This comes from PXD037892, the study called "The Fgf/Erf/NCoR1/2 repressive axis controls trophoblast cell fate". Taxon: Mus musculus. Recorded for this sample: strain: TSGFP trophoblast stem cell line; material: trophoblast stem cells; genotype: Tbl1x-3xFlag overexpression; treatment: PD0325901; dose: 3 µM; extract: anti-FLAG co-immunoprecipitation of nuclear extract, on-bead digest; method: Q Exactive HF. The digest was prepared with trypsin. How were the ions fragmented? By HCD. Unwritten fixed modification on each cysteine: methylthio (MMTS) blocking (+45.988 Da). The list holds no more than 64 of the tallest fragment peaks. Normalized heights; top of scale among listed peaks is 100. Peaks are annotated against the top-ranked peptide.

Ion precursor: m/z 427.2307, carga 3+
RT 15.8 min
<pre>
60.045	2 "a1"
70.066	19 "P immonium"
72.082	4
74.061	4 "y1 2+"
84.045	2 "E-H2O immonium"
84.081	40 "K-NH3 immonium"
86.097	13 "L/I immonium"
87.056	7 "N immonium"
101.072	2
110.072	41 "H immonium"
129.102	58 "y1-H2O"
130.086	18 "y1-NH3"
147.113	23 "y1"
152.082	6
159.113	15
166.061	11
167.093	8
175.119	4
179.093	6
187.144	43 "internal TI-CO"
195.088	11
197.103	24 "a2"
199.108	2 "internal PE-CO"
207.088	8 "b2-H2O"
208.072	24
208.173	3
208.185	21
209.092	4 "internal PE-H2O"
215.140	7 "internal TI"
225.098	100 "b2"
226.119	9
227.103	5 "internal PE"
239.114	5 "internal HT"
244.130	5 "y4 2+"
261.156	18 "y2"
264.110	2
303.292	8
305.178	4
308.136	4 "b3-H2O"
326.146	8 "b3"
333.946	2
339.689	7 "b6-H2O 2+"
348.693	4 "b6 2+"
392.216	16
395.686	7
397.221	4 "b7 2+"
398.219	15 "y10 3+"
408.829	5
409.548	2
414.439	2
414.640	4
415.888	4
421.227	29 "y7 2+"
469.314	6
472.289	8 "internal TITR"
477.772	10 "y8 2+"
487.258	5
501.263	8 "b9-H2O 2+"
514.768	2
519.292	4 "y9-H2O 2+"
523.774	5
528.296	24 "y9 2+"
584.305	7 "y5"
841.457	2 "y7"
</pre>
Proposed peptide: SHTITRPPENK (prob. 99%)
Chemical formula: C54H90N18O18; Calculated mass: 1278.6680 Da; Bond coverage: 8 of 10; Source protein: Paternally-expressed gene 3 protein (Peg3, Q3URU2); Location: 620-630; Taxon: Mus musculus; Order not fixed by the main ion series: T5-R6, P8-E9